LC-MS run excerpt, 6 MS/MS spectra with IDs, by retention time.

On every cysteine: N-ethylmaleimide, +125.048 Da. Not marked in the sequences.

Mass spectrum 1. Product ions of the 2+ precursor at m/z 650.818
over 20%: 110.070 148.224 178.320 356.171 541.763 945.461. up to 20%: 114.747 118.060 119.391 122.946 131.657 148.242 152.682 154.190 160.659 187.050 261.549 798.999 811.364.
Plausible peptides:
- FAHPAEASSAANK	0.90
Peak annotations: {"110.070": "imm H", "356.171": "b3", "541.763": "y11++", "811.364": "b8", "945.461": "y10"}

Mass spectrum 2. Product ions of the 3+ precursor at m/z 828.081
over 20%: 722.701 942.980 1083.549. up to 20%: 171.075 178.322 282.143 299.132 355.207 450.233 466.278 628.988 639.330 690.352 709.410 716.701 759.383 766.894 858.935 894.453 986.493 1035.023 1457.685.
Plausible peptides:
- STQPPSPAPSPASPTPSADSRPPPR	0.90
Peak annotations: {"171.075": "b2-H2O", "282.143": "internal-PPS", "299.132": "b3-H2O", "355.207": "y6++", "450.233": "internal-PPSPA", "466.278": "y4", "639.330": "y12++", "709.410": "y6", "722.701": "y22+++", "766.894": "y15++", "858.935": "y17++", "894.453": "y18++", "942.980": "y19++", "986.493": "y20++", "1035.023": "y21++", "1083.549": "y22++"}

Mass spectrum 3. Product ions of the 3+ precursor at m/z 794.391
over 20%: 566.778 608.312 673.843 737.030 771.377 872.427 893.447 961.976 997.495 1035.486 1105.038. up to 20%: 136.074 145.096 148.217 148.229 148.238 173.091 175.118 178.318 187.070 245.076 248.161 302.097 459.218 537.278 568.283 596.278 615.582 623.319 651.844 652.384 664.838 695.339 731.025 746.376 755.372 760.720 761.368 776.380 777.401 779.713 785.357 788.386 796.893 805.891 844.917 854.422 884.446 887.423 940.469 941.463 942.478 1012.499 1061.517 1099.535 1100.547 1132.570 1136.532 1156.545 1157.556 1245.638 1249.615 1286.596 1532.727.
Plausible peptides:
- TASQAHPRPADITYTYGTAGFR	0.99
Peak annotations: {"136.074": "imm Y", "145.096": "a2", "173.091": "b2", "175.118": "y1", "187.070": "internal-AD", "459.218": "b5", "537.278": "internal-PRPAD", "566.778": "b11++", "568.283": "a6", "596.278": "b6", "608.312": "y6", "623.319": "b12++", "664.838": "b13-H2O++", "673.843": "b13++", "737.030": "y20+++", "746.376": "b14-H2O++", "755.372": "b14++", "771.377": "y7", "788.386": "parent-H2O+++", "796.893": "b15-H2O++", "805.891": "b15++", "844.917": "y15++", "854.422": "y8-H2O", "872.427": "y8", "884.446": "y16-H2O++", "887.423": "b16++", "893.447": "y16++", "961.976": "y17++", "997.495": "y18++", "1035.486": "y9", "1061.517": "y19++", "1105.038": "y20++", "1136.532": "y10", "1245.638": "b12", "1249.615": "y11", "1532.727": "y14"}

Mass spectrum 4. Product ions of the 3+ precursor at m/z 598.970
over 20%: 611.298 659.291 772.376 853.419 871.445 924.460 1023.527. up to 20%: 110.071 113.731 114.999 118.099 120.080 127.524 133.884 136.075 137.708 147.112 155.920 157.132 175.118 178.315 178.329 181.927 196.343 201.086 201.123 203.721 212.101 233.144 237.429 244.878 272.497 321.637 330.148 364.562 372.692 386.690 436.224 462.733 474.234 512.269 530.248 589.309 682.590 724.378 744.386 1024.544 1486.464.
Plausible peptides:
- MRGGQEIVAELHCVK	0.99
Peak annotations: {"110.071": "imm H", "147.112": "y1", "201.086": "internal-AE", "321.637": "b6-NH3++", "330.148": "b6++", "386.690": "b7++", "436.224": "b8++", "462.733": "y7++", "474.234": "y3", "512.269": "y8++", "530.248": "b5", "611.298": "y4", "659.291": "b6", "724.378": "y5", "772.376": "b7", "853.419": "y6", "871.445": "b8", "924.460": "y7", "1023.527": "y8"}

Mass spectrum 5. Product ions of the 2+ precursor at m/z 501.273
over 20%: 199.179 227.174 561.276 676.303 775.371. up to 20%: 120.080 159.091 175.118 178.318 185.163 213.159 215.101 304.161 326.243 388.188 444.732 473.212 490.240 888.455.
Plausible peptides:
- LLVDAWER	0.99
Peak annotations: {"159.091": "imm W", "175.118": "y1", "185.163": "internal-LV-CO", "199.179": "a2", "213.159": "internal-LV", "215.101": "internal-VD", "227.174": "b2", "304.161": "y2", "326.243": "b3", "388.188": "y6++", "444.732": "y7++", "473.212": "y3-NH3", "490.240": "y3", "561.276": "y4", "676.303": "y5", "775.371": "y6", "888.455": "y7"}

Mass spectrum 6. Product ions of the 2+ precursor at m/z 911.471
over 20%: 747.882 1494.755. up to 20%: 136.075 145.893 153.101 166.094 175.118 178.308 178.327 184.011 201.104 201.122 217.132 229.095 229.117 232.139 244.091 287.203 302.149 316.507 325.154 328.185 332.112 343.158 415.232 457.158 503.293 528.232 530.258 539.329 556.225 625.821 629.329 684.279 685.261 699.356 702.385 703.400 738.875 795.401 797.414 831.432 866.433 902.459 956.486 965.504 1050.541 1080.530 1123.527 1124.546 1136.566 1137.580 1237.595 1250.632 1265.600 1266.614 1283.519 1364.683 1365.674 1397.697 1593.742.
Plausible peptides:
- DLVPFGIDVAYEAERK	0.99
Peak annotations: {"136.075": "imm Y", "201.122": "a2", "229.117": "b2", "302.149": "internal-PFG", "328.185": "b3", "415.232": "y3-NH3", "503.293": "y4", "530.258": "internal-PFGID", "625.821": "y11++", "629.329": "b6", "699.356": "y12++", "738.875": "y13-H2O++", "747.882": "y13++", "795.401": "y6", "797.414": "y14++", "866.433": "y7", "902.459": "parent-H2O++", "965.504": "y8", "1080.530": "y9", "1250.632": "y11", "1397.697": "y12", "1494.755": "y13"}

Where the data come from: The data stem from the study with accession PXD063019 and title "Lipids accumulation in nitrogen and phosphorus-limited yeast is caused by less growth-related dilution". The study covers Yarrowia lipolytica and Rhodotorula toruloides. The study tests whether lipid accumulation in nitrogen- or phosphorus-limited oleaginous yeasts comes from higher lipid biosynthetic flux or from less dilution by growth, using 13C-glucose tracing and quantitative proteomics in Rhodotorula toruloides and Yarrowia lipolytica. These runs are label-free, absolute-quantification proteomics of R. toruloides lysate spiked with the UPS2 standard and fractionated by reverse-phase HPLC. The sample: strain: IFO0880; material: cells; method: label-free data-dependent acquisition, Orbitrap Fusion Lumos. Digestion: trypsin. Fragmentation: HCD.